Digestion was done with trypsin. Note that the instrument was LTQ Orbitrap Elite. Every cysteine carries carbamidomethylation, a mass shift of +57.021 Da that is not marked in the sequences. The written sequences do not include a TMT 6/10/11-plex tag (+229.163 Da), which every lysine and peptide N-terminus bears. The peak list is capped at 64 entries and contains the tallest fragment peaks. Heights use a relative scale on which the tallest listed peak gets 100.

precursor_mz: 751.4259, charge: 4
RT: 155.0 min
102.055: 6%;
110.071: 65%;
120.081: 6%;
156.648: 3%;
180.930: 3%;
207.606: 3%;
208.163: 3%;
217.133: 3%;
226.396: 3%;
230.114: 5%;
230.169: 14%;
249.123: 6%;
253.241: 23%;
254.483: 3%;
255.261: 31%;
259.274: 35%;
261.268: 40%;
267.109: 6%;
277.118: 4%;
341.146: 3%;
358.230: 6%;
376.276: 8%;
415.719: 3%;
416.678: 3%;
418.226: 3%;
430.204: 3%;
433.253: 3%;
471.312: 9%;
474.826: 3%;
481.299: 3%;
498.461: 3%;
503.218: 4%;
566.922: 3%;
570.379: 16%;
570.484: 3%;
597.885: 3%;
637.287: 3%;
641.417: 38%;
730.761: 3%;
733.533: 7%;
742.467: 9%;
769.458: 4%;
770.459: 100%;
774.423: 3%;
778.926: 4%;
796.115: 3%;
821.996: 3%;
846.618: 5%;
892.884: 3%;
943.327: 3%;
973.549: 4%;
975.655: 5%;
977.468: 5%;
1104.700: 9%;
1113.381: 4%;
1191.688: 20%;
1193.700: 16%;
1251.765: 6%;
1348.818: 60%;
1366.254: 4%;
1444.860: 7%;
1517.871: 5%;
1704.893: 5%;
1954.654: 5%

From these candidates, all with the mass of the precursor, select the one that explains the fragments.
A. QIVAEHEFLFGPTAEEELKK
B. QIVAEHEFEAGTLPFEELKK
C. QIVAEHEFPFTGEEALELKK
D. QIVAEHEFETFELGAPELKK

QIVAEHEFEAGTLPFEELKK, listed as B.

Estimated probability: 99%
Fragment matches: 102.055 imm(E), 110.071 imm(H), 120.081 imm(F), 230.114 internal AGT, 230.169 tag ion, 249.123 internal EF-CO, 267.109 internal EH, 277.118 internal EF, 358.230 b1+, 376.276 y1+, 471.312 b2+, 570.379 b3+, 641.417 b4+, 733.533 y2+, 742.467 a5+, 770.459 b5+, 846.618 y3+, 973.549 internal PFEELK, 975.655 y4+, 1104.700 y5+, 1251.765 y6+, 1348.818 y7+, 1444.860 y8-NH3+